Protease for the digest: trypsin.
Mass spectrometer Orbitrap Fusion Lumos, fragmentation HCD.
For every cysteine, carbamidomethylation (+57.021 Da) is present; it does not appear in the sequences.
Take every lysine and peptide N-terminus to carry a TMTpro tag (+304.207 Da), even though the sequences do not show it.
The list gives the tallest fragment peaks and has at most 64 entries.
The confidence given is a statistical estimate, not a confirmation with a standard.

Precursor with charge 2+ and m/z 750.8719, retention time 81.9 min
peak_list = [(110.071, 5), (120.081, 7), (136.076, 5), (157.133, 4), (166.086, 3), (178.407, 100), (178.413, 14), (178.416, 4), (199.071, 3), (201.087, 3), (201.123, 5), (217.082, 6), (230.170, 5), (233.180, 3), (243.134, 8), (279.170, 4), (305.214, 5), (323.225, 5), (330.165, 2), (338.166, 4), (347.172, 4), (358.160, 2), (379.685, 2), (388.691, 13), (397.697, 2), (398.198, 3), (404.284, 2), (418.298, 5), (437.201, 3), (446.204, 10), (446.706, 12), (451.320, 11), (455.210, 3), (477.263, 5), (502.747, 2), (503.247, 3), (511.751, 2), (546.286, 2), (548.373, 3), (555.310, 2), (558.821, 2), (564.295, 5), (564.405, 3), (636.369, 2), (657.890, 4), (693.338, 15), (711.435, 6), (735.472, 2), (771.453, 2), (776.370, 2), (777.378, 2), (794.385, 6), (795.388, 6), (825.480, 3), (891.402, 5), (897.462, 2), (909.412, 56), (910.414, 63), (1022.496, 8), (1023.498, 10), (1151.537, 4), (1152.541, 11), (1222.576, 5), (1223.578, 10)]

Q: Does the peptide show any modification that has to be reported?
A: None to report.

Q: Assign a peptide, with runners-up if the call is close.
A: GDSETDLEALF (99%)

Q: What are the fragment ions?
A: 120.08 is F immonium | 166.09 is y1 | 279.17 is y2 | 305.21 is tag ion | 330.17 is int TDL | 358.16 is int DLE | 477.26 is b2 | 546.29 is b3-18 | 564.30 is b3 | 693.34 is b4 | 776.37 is b5-18 | 794.39 is b5 | 795.39 is b5 iso1 | 891.40 is b6-18 | 909.41 is b6 | 910.41 is b6 iso1 | 1022.50 is b7 | 1023.50 is b7 iso1 | 1151.54 is b8 | 1222.58 is b9